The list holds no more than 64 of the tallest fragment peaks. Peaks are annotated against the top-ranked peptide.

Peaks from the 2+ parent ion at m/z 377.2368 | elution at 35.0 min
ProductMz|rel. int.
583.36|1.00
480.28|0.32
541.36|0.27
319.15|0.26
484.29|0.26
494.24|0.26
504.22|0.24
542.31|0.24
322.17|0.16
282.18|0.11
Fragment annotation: 484.29 -> y4; 583.36 -> y5 +V; 480.28 -> b5
Ranking:
1. GLVD(-18.01)LVR | probable, 85%
Precursor error: +6.1 ppm
Bond coverage: 3 of 6
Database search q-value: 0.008
Measured neutral mass: 752.459 Da
Residues the ladder does not order: G1-L2, D4-L5, V6-R7

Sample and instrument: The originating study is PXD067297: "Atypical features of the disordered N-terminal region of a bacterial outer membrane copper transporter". Sampled organism(s): Caulobacter vibrioides NA1000. Conditions of this sample: strain: NA1000; medium: PYE. The digestion used trypsin. Source instrument: timsTOF Pro.